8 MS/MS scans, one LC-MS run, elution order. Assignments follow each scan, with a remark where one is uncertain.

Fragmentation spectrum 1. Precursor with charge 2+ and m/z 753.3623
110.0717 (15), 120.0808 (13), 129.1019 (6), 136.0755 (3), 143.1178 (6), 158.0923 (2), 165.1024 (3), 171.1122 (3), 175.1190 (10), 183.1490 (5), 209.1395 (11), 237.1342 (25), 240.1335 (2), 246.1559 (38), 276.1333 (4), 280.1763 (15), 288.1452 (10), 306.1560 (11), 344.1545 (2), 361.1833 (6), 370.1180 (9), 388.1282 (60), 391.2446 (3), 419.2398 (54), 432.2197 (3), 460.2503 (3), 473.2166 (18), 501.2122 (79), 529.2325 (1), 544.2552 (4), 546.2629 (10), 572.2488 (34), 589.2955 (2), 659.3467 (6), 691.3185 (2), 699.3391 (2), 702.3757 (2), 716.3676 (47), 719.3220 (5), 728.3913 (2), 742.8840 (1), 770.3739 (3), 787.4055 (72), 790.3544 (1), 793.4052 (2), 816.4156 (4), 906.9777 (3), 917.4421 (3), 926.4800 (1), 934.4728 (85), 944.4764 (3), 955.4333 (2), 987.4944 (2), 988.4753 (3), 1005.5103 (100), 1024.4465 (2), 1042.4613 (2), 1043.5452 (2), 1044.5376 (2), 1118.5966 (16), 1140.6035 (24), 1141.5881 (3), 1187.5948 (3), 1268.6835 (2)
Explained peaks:
110.07,Imm-H
120.08,Imm-F
143.12,internal GL-CO
158.09,y(1)-NH3
171.11,internal GL
175.12,y(1)
209.14,a(2)
237.13,b(2)
246.16,y(2)
276.13,internal FAG
344.15,y(3)-NH3
361.18,y(3)
370.12,b(3)-H2O
388.13,b(3)
432.22,y(4)
473.22,a(4)
501.21,b(4)
529.23,y(5)-NH3
544.26,a(5)
546.26,y(5)
572.25,b(5)
659.35,y(6)
691.32,a(6)
699.34,y(7)-NH3
716.37,y(7)
719.32,b(6)
770.37,y(8)-NH3
787.41,y(8)
790.35,b(7)
917.44,y(9)-NH3
934.47,y(9)
987.49,y(10)-H2O
988.48,y(10)-NH3
1005.51,y(10)
1118.60,y(11)
Sequence: HVC[+47.9847]LAFAGLNADAR
Certainty: probable
Error: +0.5 ppm
Intensity explained: 80%
Backbone bonds with an ion: 12 of 13
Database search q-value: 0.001

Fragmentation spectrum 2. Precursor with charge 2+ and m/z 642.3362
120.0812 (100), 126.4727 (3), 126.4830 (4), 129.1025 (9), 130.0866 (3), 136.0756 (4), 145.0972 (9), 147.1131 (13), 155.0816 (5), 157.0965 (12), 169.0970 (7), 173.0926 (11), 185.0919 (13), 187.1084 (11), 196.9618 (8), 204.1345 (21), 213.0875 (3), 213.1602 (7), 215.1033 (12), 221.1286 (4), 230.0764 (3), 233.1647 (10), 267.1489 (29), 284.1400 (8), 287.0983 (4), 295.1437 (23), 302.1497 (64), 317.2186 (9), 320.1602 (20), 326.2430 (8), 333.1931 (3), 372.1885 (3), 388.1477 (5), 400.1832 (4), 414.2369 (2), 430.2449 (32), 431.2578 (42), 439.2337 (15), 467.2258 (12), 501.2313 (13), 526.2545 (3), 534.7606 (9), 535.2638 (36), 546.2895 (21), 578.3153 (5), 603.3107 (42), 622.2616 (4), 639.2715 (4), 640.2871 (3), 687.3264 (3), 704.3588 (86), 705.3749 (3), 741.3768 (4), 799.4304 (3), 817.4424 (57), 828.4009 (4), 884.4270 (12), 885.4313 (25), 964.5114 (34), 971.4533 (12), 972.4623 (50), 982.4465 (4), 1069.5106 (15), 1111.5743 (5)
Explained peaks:
120.08,Imm-F
129.10,y(1)-H2O
130.09,y(1)-NH3
145.10,a(2)
147.11,y(1)
155.08,b(2)-H2O
173.09,b(2)
187.11,y(2)-NH3
204.13,y(2)
230.08,internal N[+0.9840]N
267.15,internal FF-CO
287.10,internal GN[+0.9840]N
295.14,internal FF
302.15,b(3)-H2O
317.22,y(3)
320.16,b(3)
388.15,internal TGN[+0.9840]N
400.18,internal GN[+0.9840]NI
414.24,y(4)-NH3
431.26,y(4)
439.23,a(4)
467.23,b(4)
546.29,y(5)
603.31,y(6)
687.33,y(7)-NH3
704.36,y(7)
799.43,y(8)-H2O
817.44,y(8)
964.51,y(9)
1111.57,y(10)
Sequence: ATFFITGN[+0.9840]NIGK
Certainty: probable
Error: +1.6 ppm
Intensity explained: 66%
Backbone bonds with an ion: 10 of 11
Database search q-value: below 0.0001

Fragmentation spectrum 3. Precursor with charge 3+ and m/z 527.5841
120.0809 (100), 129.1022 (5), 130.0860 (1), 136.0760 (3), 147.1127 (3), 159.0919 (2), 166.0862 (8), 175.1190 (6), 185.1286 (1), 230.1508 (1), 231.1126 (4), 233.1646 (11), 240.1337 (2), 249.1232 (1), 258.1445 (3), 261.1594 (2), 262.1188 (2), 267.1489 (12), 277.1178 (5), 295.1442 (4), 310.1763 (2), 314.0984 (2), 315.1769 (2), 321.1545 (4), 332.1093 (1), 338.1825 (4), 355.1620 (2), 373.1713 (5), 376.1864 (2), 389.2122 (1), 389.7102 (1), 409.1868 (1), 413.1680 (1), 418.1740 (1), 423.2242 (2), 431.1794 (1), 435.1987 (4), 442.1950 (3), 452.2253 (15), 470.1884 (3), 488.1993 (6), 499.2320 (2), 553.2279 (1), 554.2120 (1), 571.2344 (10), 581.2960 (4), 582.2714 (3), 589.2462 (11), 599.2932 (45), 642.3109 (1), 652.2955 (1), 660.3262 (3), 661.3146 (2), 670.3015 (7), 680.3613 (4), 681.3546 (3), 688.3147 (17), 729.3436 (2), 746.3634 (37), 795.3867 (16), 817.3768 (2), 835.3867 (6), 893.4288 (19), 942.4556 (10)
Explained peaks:
120.08,Imm-F
136.08,Imm-Y
175.12,y(1)
230.15,a(2)
240.13,b(2)-H2O
258.14,b(2)
262.12,internal FN
267.15,internal FF-CO
295.14,internal FF
314.10,internal DDT-H2O
321.15,y(2)-NH3
332.11,internal DDT
338.18,y(2)
355.16,b(3)-H2O
373.17,b(3)
409.19,b(7)-H2O++
431.18,internal DDTV
435.20,y(3)-NH3
452.23,y(3)
470.19,b(4)-H2O
488.20,b(4)
571.23,b(5)-H2O
582.27,y(4)-NH3
589.25,b(5)
599.29,y(4)
670.30,b(6)-H2O
688.31,b(6)
746.36,y(5)
817.38,b(7)-H2O
835.39,b(7)
893.43,y(6)
Sequence: KEDDTVFFFNYR
Certainty: secure
Error: -0.1 ppm
Intensity explained: 76%
Backbone bonds with an ion: 10 of 11
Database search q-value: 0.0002

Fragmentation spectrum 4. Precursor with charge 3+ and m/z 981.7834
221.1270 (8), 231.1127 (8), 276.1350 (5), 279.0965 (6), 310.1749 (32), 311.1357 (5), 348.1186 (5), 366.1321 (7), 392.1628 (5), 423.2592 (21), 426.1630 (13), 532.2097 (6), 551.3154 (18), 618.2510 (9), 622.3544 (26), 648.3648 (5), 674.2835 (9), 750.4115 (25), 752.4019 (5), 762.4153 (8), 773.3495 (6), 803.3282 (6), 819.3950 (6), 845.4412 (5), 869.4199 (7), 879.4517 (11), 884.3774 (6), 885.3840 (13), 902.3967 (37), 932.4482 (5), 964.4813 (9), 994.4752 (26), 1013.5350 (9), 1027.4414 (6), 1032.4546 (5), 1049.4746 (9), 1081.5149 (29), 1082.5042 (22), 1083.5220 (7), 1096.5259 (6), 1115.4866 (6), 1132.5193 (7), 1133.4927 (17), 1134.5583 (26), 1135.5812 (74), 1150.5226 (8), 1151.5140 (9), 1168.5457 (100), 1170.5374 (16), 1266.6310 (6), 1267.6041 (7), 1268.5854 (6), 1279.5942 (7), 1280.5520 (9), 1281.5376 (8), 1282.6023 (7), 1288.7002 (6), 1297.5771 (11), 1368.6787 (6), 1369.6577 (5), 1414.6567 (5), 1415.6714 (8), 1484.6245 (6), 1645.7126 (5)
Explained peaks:
279.10,internal YD
310.17,y(2)
311.14,internal FY
423.26,y(3)
426.16,internal FYD
551.32,y(4)
618.25,b(6)
622.35,y(5)
750.41,y(6)
803.33,b(8)
879.45,y(7)
884.38,b(9)-H2O
902.40,b(9)
994.48,y(8)
1049.47,b(10)
1081.51,y(9)
1133.49,b(11)-NH3
1150.52,b(11)
1151.51,y(10)-NH3
1168.55,y(10)
1280.55,b(12)-NH3
1282.60,y(23)-H2O++
1297.58,b(12)
Sequence: YTN[-17.0265]AGQGQVFTFYDSLSSDEQAQLYK
Certainty: uncertain
Alternative assignments: YTNAGQ[-17.0265]GQVFTFYDSLSSDEQAQLYK - outside chance; YTNAGQGQ[-17.0265]VFTFYDSLSSDEQAQLYK - outside chance

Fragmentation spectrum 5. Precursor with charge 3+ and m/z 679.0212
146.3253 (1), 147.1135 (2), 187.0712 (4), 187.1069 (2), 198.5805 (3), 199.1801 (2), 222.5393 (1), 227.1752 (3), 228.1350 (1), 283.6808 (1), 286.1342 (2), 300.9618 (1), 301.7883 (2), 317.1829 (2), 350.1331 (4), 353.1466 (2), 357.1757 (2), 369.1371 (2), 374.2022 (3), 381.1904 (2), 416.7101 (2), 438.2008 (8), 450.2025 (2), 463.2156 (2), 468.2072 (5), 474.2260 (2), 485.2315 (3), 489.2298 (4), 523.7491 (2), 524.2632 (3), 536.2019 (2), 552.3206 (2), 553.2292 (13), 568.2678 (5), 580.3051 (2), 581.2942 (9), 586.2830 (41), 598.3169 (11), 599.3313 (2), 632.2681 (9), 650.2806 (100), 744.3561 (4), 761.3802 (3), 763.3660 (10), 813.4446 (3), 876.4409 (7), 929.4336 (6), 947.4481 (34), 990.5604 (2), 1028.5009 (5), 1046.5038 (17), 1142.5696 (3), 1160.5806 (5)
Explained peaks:
147.11,y(1)
187.07,internal GE
199.18,internal LL-CO
227.18,internal LL
317.18,y(3)-CH4SO
350.13,internal YAD
357.18,internal AGEV
369.14,b(4)-NH3
374.20,y(4)-CH4SO
438.20,y(4)
463.22,internal LYAD
468.21,b(5)-NH3
485.23,b(5)
489.23,y(5)-CH4SO
536.20,y(5)-NH3
553.23,y(5)
580.31,b(6)-H2O
581.29,b(6)-NH3
586.28,y(6)-CH4SO
598.32,b(6)
632.27,y(6)-H2O
650.28,y(6)
744.36,b(7)-NH3
761.38,b(7)
763.37,y(7)
876.44,y(8)
929.43,b(9)-H2O
947.45,b(9)
1028.50,b(10)-H2O
1046.50,b(10)
1142.57,b(11)-NH3
Sequence: QAGEVLYADVLLLPN[+0.9840]GM[+15.9949]SK
Certainty: secure
Error: +3.6 ppm
Intensity explained: 87%
Backbone bonds with an ion: 11 of 18
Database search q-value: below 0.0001

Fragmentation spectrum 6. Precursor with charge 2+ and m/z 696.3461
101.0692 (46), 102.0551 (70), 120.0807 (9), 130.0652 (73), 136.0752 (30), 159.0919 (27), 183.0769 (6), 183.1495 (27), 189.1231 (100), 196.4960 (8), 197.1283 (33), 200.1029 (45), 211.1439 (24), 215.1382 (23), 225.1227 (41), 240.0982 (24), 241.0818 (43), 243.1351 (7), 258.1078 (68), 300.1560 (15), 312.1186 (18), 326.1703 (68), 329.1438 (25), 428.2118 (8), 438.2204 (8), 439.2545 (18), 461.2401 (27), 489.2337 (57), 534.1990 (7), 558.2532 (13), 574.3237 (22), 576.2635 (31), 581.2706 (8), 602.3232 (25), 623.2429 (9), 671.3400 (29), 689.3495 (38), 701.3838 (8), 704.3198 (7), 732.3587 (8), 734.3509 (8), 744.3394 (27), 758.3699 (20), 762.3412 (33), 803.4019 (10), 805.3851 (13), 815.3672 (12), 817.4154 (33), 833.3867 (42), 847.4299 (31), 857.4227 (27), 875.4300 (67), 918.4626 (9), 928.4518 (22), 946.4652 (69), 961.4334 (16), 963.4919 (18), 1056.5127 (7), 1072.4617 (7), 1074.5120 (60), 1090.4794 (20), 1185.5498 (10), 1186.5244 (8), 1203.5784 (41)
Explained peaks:
101.07,Imm-Q
102.06,Imm-E
136.08,Imm-Y
159.09,Imm-W
183.15,a(2)
189.12,y(2)
211.14,b(2)
300.16,y(3)-H2O
326.17,internal PID
329.14,internal AQE
428.21,y(4)-H2O
439.25,b(4)
489.23,internal PIDY
574.32,a(5)
576.26,internal PIDYS
602.32,b(5)
671.34,b(6)-H2O
689.35,b(6)
762.34,internal PIDYSW
847.43,a(7)
857.42,b(7)-H2O
875.43,b(7)
928.45,b(8)-H2O
946.47,b(8)
1056.51,b(9)-H2O
1185.55,b(10)-H2O
Sequence: IPIDYSWAQELG
Certainty: secure
Error: +0.5 ppm
Intensity explained: 53%
Backbone bonds with an ion: 7 of 11
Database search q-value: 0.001

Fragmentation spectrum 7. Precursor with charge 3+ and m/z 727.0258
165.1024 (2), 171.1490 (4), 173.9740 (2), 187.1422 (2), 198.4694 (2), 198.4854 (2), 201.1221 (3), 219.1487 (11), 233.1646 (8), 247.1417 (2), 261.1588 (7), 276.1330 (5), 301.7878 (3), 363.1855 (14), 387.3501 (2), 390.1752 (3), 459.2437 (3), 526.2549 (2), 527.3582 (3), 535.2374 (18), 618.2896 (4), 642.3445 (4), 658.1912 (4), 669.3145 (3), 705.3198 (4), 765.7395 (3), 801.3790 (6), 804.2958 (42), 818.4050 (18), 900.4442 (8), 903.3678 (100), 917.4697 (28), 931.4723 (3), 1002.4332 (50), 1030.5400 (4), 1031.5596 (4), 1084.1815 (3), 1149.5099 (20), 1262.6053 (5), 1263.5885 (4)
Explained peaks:
201.12,internal SL
219.15,internal FV-CO
233.16,internal LF-CO
247.14,internal FV
261.16,internal LF
276.13,b(2)
363.19,y(3)
390.18,b(3)
535.24,y(5)
618.29,b(5)
705.32,b(6)
801.38,b(7)-NH3
804.30,y(8)
818.41,b(7)
900.44,b(8)-NH3
903.37,y(9)
917.47,b(8)
1002.43,y(10)
1030.54,b(9)
1149.51,y(11)
1262.61,y(12)
Sequence: FQNIDSLVLFVVN[-17.0265]GDGDSEK
Certainty: favoured

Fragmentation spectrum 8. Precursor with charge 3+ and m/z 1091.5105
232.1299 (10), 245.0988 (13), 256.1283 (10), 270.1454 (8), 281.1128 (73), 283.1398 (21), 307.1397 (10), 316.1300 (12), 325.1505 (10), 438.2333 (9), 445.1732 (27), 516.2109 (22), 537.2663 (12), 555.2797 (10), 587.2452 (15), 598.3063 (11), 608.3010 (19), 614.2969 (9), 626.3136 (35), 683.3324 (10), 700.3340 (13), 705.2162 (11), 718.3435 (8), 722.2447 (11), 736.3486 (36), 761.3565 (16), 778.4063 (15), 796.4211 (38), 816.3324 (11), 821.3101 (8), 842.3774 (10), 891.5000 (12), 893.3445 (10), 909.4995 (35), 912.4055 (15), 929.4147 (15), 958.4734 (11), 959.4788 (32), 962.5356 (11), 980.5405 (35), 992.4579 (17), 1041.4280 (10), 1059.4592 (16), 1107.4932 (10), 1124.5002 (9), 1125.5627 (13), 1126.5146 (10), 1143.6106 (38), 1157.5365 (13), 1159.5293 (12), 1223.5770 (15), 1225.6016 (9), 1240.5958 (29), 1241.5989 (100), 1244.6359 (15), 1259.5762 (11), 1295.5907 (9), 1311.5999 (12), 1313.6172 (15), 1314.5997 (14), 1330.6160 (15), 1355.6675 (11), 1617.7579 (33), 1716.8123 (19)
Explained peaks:
256.13,internal PAS
281.11,y(2)
283.14,internal NPA
537.27,b(6)-H2O
555.28,b(6)
608.30,b(7)-H2O
626.31,b(7)
683.33,b(8)
718.34,y(7)-H2O
736.35,y(7)
778.41,b(9)-H2O
796.42,b(9)
891.50,b(10)-H2O
909.50,b(10)
962.54,b(11)-H2O
980.54,b(11)
1143.61,b(12)
1244.64,b(13)
1355.67,b(14)-H2O
1617.76,b(16)
1716.81,b(17)
Sequence: ASEGPLAGILAYTEDEVVSSDM[+15.9949]NGNPASSIFD
Certainty: probable
Error: +11.7 ppm
Intensity explained: 43%
Backbone bonds with an ion: 12 of 31
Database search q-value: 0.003

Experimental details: The biological source of the sample is Sordaria macrospora. Sample details: strain: R19027 (wild type); genotype: wild type; genome: PRJNA391581; material: mycelium; time: 7 days; medium: BMM liquid medium; method: trypsin digestion, pH 8. The proteins were cleaved with trypsin.